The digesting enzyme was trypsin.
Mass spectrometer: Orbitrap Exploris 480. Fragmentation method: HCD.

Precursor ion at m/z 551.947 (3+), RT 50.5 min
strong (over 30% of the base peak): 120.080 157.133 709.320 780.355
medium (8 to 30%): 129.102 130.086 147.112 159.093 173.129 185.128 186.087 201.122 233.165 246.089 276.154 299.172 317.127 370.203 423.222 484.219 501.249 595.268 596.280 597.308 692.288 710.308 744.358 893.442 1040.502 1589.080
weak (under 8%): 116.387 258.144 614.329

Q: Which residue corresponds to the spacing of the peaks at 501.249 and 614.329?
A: The peaks are 113.080 apart, matching leucine or isoleucine (L/I) with residue mass 113.084.

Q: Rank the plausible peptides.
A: ALMNALFLANGDFEK 99%

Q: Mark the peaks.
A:
120.080 → imm(F)
157.133 → a2
709.320 → y6
780.355 → y7
129.102 → y1-18
317.127 → int(MNA)
147.112 → y1
893.442 → y8
595.268 → y5
185.128 → b2
186.087 → int(NA)
501.249 → b5
276.154 → y2
130.086 → y1-17
246.089 → int(MN)
1040.502 → y9
423.222 → y3
692.288 → y6-17
299.172 → int(NAL)
597.308 → b6-17
484.219 → b5-17
258.144 → y2-18
614.329 → b6

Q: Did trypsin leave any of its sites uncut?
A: No missed cleavages.